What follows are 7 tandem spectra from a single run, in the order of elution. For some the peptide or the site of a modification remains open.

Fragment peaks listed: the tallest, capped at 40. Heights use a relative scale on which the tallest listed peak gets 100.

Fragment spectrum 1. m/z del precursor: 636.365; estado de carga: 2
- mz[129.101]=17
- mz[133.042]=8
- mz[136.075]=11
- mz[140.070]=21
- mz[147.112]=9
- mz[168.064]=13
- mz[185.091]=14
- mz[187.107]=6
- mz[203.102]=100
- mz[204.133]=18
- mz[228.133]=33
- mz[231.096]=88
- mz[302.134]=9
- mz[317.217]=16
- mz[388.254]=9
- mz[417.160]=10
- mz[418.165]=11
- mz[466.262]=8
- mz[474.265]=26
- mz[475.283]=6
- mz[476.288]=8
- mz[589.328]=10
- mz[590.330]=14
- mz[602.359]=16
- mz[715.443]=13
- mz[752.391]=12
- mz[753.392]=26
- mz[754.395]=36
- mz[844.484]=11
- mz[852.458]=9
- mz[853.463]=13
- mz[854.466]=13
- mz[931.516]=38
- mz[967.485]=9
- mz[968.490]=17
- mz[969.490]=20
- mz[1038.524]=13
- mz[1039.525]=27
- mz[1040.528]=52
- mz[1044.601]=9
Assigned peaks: 474.265 y4 | 602.359 y5 | 715.443 y6 | 844.484 y7 | 931.516 y8 | 466.262 y8++ | 1044.601 y9 | 228.133 b2
Ranking:
1) LNISEIKPSSR(me2) | 80%
2) something unlisted | 20%

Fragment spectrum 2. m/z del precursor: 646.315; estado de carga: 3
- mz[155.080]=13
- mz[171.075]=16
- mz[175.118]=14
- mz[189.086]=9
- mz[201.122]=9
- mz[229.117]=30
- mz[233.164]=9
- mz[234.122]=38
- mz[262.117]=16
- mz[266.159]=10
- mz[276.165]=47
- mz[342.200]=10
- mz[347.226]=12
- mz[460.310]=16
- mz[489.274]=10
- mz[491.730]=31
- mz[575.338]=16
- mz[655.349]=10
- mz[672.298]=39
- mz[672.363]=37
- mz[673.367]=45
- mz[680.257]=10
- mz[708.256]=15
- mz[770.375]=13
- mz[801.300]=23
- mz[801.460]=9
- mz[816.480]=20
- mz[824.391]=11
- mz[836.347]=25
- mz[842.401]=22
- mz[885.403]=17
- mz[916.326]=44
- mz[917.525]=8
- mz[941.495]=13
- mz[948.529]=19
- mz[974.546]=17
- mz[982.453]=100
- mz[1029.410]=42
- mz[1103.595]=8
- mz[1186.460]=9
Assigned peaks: 655.349 y5 | 770.375 y6 | 885.403 y7 | 982.453 y8 | 491.730 y8++ | 155.080 b2 | 672.298 b7 | 842.401 b9 | 824.391 b9-H2O | 708.256 int(PDDNEH)
Ranking:
1) PGVTMADLGIPDDNEHKK | 90%
PTMs: none
Matched intensity: 31%
Bonds covered: 7 of 17

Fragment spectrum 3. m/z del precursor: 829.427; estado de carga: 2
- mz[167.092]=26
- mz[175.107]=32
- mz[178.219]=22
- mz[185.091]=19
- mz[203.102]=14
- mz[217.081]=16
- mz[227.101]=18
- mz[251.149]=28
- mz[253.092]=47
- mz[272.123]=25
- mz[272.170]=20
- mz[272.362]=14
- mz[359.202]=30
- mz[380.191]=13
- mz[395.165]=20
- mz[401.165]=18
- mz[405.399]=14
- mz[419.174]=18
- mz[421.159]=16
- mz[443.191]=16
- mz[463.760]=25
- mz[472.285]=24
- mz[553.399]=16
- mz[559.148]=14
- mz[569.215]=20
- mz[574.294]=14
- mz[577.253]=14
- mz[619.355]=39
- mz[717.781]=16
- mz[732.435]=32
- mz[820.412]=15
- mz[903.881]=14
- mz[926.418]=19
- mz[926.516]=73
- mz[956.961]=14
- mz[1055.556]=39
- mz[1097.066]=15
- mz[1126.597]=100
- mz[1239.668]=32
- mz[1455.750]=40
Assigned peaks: 272.170 y2 | 359.202 y3 | 472.285 y4 | 619.355 y5 | 732.435 y6 | 926.516 y7 | 463.760 y7++ | 1055.556 y8 | 1126.597 y9 | 1239.668 y10 | 1455.750 y12 | 203.102 b2 | 419.174 b4 | 926.418 b8 | 185.091 b2-H2O | 272.123 b3-H2O | 401.165 b4-H2O | 175.107 a2 | 217.081 int(SE) | 395.165 int(AEH(cam))
Ranking:
1) TTSEIAEH(cam)LFLSPR | 75%
2) something unlisted | 25%

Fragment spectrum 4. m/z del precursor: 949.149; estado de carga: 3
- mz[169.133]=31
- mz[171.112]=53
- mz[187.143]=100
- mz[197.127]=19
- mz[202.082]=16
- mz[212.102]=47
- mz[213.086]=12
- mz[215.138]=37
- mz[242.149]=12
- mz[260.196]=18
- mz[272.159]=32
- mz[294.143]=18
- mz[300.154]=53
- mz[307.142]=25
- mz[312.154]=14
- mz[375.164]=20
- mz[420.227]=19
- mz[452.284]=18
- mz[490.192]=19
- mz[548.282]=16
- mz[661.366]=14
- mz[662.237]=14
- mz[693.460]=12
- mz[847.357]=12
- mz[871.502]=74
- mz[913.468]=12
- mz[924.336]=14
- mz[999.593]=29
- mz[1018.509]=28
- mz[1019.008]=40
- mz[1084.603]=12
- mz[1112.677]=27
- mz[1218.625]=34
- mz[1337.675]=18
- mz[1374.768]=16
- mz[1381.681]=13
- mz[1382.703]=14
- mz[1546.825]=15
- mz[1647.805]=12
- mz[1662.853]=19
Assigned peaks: 307.142 y2 | 420.227 y3 | 548.282 y4 | 661.366 y5 | 871.502 y7 | 999.593 y8 | 1112.677 y9 | 1374.768 y11 | 1546.825 y13 | 1018.509 y17++ | 171.112 b2 | 300.154 b3 | 272.159 a3 | 375.164 int(PNY) | 452.284 int(PLLQ) | 490.192 int(PNYN(deam)) | 662.237 int(PNYN(deam)GD) | 1019.008 y17++ iso1
Ranking:
1) AVEISNPVPNYN(deam)GDFDIKPLLQLC(cam)K | 75%
2) AVEISNPVPN(deam)YNGDFDIKPLLQLC(cam)K | 10%

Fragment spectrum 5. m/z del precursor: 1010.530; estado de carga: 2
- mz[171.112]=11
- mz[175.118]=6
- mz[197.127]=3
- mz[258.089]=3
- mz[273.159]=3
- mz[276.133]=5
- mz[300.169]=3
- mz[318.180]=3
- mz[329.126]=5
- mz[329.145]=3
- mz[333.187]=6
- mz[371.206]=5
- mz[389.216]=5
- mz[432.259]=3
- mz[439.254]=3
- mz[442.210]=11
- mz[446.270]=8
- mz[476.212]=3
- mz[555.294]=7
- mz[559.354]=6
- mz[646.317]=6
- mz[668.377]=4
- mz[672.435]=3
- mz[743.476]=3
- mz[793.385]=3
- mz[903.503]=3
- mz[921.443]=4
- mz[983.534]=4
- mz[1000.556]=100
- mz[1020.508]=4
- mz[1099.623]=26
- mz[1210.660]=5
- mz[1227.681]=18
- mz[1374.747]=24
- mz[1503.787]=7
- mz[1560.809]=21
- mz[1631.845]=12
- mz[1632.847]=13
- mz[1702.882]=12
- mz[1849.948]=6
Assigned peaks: 175.118 y1 | 333.187 y3 | 446.270 y4 | 559.354 y5 | 672.435 y6 | 743.476 y7 | 903.503 y8 | 1000.556 y9 | 1099.623 y10 | 1227.681 y11 | 1374.747 y12 | 1503.787 y13 | 1560.809 y14 | 1631.845 y15 | 1702.882 y16 | 1849.948 y17 | 171.112 b1 | 318.180 b2 | 389.216 b3 | 646.317 b6 | 793.385 b7 | 921.443 b8 | 1020.508 b9 | 983.534 y9-NH3 | 1210.660 y11-NH3 | 300.169 b2-H2O | 371.206 b3-H2O | 197.127 int(VP) | 258.089 int(PC(cam)) | 276.133 int(FQ) | 329.126 int(PC(cam)A) | 329.145 int(AAGE) | 442.210 int(PC(cam)AL) | 555.294 int(PC(cam)ALI) | 668.377 int(PC(cam)ALII) | 1632.847 y15 iso1
Ranking:
1) (ac)-KFAAGEFQVPC(cam)ALIIGTR | 90%
PTMs: acetylation on the N-terminus and carbamidomethylation on C11
Matched intensity: 97%
Bonds covered: 16 of 17

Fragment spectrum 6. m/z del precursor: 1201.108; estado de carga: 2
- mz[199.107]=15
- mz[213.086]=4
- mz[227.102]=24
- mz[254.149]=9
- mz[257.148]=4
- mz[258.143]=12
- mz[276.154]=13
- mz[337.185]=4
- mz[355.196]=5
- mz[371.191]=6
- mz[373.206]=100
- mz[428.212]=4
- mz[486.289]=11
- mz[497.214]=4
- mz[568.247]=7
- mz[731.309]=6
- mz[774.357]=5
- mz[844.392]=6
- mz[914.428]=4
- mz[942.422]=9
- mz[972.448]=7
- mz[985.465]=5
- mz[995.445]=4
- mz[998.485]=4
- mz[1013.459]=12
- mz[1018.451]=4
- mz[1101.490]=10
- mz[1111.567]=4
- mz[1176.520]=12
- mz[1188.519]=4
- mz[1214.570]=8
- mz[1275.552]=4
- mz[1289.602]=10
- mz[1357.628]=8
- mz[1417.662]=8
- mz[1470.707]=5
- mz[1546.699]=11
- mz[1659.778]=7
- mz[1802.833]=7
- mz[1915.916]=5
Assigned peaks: 276.154 y2 | 373.206 y3 | 486.289 y4 | 942.422 b9 | 1013.459 b10 | 1176.520 b11 | 1289.602 b12 | 1417.662 b13 | 1546.699 b14 | 1659.778 b15 | 1802.833 b16 | 1915.916 b17 | 258.143 y2-H2O | 355.196 y3-H2O | 254.149 b3-H2O | 428.212 b5-H2O | 995.445 b10-H2O | 914.428 a9 | 985.465 a10 | 199.107 int(PE-CO) | 213.086 int(PD) | 227.102 int(PE) | 257.148 int(LE(me)) | 371.191 int(LQE) | 568.247 int(PDFHA) | 731.309 int(PDFHAY)
Ranking:
1) GTLSSPDFHAYLQELE(me)LIPEK | 90%
PTMs: methylation on E16
Matched intensity: 80%
Bonds covered: 11 of 20

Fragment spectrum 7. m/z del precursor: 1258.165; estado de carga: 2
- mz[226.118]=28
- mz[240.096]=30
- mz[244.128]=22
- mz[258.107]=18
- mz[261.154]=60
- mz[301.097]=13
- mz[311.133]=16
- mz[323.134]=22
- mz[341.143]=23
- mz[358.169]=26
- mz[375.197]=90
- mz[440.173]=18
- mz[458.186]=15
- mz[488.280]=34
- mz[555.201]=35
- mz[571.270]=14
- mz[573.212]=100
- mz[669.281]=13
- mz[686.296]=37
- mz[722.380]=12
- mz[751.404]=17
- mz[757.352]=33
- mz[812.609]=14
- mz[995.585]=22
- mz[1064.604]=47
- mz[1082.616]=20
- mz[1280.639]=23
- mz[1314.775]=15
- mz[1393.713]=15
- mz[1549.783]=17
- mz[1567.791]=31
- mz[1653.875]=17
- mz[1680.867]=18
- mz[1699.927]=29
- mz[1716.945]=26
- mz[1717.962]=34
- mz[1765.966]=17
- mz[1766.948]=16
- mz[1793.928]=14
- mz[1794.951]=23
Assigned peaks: 261.154 y2 | 375.197 y3 | 488.280 y4 | 722.380 y6 | 1716.945 y15 | 258.107 b2 | 458.186 b4 | 573.212 b5 | 686.296 b6 | 1280.639 b11 | 1393.713 b12 | 1567.791 b14 | 1680.867 b15 | 244.128 y2-NH3 | 358.169 y3-NH3 | 1699.927 y15-NH3 | 240.096 b2-H2O | 311.133 b3-H2O | 440.173 b4-H2O | 555.201 b5-H2O | 1549.783 b14-H2O | 1717.962 y15 iso1
Ranking:
1) (ac)-TNAEDIIPIRDLSSILSFINNK | 85%
2) something unlisted | 15%
PTMs: acetylation on the N-terminus
Matched intensity: 66%
Bonds covered: 13 of 21

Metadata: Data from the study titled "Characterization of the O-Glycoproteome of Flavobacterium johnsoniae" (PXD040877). The analysed material came from Flavobacterium johnsoniae UW101. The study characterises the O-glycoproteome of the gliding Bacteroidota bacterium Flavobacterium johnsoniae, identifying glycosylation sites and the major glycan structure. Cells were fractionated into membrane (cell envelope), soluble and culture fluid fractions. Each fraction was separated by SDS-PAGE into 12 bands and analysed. Sample details: strain: UW101; material: soluble fraction; extract: SDS-PAGE gel bands, trypsin digest. The protease here was trypsin. The mass spectrometer used for acquisition was Orbitrap Fusion Lumos.